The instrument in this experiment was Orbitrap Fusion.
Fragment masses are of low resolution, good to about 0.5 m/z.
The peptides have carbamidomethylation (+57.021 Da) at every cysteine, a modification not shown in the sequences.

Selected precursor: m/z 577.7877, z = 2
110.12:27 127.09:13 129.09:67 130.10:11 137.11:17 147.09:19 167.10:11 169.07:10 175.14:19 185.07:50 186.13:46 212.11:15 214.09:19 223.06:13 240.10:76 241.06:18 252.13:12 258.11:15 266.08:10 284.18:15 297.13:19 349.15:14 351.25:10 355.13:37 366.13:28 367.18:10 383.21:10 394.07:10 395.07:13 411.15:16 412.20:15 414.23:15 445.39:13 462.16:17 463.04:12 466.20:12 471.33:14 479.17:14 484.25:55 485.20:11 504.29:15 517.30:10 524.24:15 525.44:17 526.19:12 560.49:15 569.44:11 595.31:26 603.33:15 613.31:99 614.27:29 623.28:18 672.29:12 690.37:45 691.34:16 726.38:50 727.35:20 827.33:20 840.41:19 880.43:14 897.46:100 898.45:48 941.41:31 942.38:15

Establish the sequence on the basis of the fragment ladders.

The precursor at m/z 577.7877 with charge 2+ has a neutral mass of 1153.561 Da.

y series, read from the C-terminus, starting from water plus a proton (19.018):
y? 185.07: +166.05 = residues not identified by this step
y? 284.18: +99.11 = V
y? 355.13: +70.95 = A
y? 484.25: +129.12 = E
y? 613.31: +129.06 = E
y? 726.38: +113.07 = L/I
y? 840.41: +114.03 = N
y? 897.46: +57.05 = G
From the last y ion up to MH+: 257.11 = a gap that may be A + W, or C(+57.02) + P, or E + K/Q, or R + T (this step gives no order)

These singly charged ions give only part of the sequence: [257.11 Da]GNLEEAV[166.05 Da]. L = Leu or Ile.

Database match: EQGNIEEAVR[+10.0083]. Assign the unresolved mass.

Gap 257.11 -> EQ (257.101)
Gap 166.05 -> R[+10.0083] (166.109)
Calculated mass 1153.560 Da; observed 1153.561 Da.

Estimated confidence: high
Peaks accounted for: [(167.10, "y1-18"), (185.07, "y1"), (240.10, "b2-18"), (258.11, "b2"), (284.18, "y2"), (297.13, "b3-18"), (355.13, "y3"), (411.15, "b4-18"), (466.20, "y4-18"), (484.25, "y4"), (485.20, "y4 isotope"), (524.24, "b5-18"), (595.31, "y5-18"), (613.31, "y5"), (614.27, "y5 isotope"), (726.38, "y6"), (727.35, "y6 isotope"), (840.41, "y7"), (880.43, "y8-17"), (897.46, "y8"), (898.45, "y8 isotope")]